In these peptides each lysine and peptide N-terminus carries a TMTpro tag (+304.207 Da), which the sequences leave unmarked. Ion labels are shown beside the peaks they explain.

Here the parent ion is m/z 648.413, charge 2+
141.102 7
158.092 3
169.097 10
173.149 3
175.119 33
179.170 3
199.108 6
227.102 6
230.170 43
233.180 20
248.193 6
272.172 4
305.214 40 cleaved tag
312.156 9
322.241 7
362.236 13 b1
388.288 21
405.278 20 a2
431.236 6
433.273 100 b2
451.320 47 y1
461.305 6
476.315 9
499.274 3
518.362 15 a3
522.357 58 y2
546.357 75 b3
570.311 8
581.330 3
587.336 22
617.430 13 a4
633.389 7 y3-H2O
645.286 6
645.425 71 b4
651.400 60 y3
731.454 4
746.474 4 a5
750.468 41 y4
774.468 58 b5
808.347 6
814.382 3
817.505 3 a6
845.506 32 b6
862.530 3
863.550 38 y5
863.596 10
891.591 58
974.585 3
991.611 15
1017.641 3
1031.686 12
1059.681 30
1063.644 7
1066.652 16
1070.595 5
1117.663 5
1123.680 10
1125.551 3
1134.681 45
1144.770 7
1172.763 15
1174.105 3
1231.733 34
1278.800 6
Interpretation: GALVEAK
Confidence: about even, 50%
Runners-up: GLAVEAK [less likely, 25%]
The order of two neighbouring residues is in doubt.

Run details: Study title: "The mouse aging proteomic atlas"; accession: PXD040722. The origin of the sample is Mus musculus. Sample conditions: strain: C57BL/6J; genotype: wild type; mixed in run: ages 6, 15, 24 and 30 months. Protease for the digest: trypsin. Run on Orbitrap Fusion Lumos.